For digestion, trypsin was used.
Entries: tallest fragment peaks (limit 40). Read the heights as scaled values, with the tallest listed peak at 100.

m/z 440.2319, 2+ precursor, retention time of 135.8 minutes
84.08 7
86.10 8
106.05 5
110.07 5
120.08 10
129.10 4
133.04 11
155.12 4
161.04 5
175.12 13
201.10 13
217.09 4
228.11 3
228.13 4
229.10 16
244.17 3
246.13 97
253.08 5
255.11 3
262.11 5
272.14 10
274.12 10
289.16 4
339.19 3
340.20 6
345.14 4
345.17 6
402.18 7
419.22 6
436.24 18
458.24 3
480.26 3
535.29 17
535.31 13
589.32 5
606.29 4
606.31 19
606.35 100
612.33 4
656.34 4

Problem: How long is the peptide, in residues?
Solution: Residue count: 7.

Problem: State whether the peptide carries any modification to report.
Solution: The answer is yes: carbamidomethylation on C1.

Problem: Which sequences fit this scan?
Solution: C[Carbamidomethyl]IAVFNR
Reliability: secure, 99%
Alternative assignments: nothing close

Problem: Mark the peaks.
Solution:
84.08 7 none
86.10 8 immonium L/I
106.05 5 none
110.07 5 none
120.08 10 immonium F
129.10 4 none
133.04 11 a1
155.12 4 none
161.04 5 none
175.12 13 y1
201.10 13 none
217.09 4 none
228.11 3 none
228.13 4 none
229.10 16 none
244.17 3 none
246.13 97 a2
253.08 5 none
255.11 3 none
262.11 5 none
272.14 10 y2-NH3
274.12 10 b2
289.16 4 y2
339.19 3 none
340.20 6 none
345.14 4 none
345.17 6 b3
402.18 7 none
419.22 6 y3-NH3
436.24 18 y3
458.24 3 none
480.26 3 none
535.29 17 y4
535.31 13 none
589.32 5 y5-NH3
606.29 4 none
606.31 19 none
606.35 100 y5
612.33 4 none
656.34 4 none

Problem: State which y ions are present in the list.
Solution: y1, y2, y3, y4 and y5.

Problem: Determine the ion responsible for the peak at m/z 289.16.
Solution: What appears at m/z 289.16 is y2, namely the last 2 residues (NR), charge 1+.